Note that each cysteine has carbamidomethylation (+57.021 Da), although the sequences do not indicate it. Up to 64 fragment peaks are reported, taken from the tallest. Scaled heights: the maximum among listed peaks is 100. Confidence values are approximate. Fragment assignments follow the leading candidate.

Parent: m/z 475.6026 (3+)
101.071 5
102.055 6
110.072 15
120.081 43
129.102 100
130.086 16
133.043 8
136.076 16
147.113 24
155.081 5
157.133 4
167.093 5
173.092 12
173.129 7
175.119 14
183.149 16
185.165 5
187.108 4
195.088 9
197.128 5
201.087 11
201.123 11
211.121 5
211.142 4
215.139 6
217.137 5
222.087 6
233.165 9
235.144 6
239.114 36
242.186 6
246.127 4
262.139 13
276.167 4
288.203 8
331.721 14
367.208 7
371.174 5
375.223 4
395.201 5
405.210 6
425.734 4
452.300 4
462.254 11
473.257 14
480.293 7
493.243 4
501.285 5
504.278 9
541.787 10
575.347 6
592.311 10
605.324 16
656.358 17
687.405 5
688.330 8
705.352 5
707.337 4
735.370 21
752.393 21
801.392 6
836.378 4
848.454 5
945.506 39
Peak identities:
m/z 147.113: y1 +K
m/z 262.139: y2 +D
m/z 375.223: y3 +L
m/z 462.254: y4 +S
m/z 735.370: y6 +CL
m/z 848.454: y7 +I
m/z 945.506: y8 +P
m/z 473.257: y8++
m/z 541.787: y9++ +H
m/z 592.311: y10++ +T
m/z 656.358: y11++ +K
m/z 242.186: b2 +LK
m/z 480.293: b4 +TH
m/z 425.734: b7++ +PIC
m/z 129.102: y1-H2O
m/z 130.086: y1-NH3
m/z 452.300: a4
m/z 367.208: int. KTH
m/z 371.174: int. PIC
m/z 110.072: imm(H)
m/z 133.043: imm(C(cam))
Interpretation: LKTHPICLSLDK
Match probability: 99%
PTMs: only the fixed ones
Calculated monoisotopic mass: 1423.7857 Da
Share of listed intensity explained: 46%
Protein: Bridge-like lipid transfer protein family member 3B (BLTP3B, A0JNW5)
Organism: Homo sapiens
Order not fixed by the main ion series: none

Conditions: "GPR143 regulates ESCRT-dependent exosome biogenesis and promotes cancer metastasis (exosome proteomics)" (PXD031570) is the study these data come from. Organism of origin: Homo sapiens. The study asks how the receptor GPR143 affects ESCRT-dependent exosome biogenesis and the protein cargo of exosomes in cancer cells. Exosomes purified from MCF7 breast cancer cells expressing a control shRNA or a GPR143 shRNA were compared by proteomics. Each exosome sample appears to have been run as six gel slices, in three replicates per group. Sample details: strain: MCF7; material: exosomes. The measurements were made on Q Exactive.